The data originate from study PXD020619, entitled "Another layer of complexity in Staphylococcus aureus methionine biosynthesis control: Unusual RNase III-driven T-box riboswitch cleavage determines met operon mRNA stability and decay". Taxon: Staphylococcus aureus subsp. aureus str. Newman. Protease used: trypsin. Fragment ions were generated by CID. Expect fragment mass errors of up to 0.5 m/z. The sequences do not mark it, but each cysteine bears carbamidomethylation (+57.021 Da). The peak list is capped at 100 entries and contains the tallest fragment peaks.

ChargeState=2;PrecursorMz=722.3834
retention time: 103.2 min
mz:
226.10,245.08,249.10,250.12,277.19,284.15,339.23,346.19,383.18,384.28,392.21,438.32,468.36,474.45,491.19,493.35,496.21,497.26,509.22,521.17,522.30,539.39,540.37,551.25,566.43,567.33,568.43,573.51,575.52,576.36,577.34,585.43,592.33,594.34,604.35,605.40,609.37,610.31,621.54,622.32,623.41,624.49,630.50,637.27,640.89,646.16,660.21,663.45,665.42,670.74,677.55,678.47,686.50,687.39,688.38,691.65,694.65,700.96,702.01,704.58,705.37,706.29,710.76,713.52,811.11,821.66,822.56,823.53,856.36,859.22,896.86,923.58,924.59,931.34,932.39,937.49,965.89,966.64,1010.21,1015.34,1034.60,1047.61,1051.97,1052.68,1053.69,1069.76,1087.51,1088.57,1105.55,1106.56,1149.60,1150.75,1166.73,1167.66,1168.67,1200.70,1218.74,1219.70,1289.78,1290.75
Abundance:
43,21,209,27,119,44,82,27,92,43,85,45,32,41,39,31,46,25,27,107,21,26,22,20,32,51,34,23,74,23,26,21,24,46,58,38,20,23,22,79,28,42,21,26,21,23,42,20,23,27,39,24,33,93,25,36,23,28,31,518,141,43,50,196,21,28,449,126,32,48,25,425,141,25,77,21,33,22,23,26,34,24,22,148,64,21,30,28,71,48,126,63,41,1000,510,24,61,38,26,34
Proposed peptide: YIDETTPWVLAK(+8), probability 99%
Modified residues: a heavy SILAC label on K12 | Error: -1.0 ppm | Explained intensity: 62% | Bond coverage: 9 of 11 | Source protein: Methionine--tRNA ligase (metG, P67578) | Protein's organism: Staphylococcus aureus
Matched peaks: {"a2": 249.10, "b2": 277.19, "y3": 339.23, "b3": 392.21, "y4": 438.32, "a4": 493.35, "b4": 521.17, "b4 M+1": 522.30, "a5": 594.34, "b5-H2O": 604.35, "b5": 622.32, "b5 M+1": 623.41, "y5": 624.49, "prec-H2O 2+": 713.52, "y7": 822.56, "y7 M+1": 823.53, "y8": 923.58, "y8 M+1": 924.59, "y9-H2O": 1034.60, "y9": 1052.68, "y9 M+1": 1053.69, "b9-H2O": 1087.51, "b9": 1105.55, "b9 M+1": 1106.56, "y10-H2O": 1149.60, "y10-H2O M+1": 1150.75, "y10": 1167.66, "y10 M+1": 1168.67, "b10-H2O": 1200.70, "b10": 1218.74, "b10 M+1": 1219.70, "b11": 1289.78}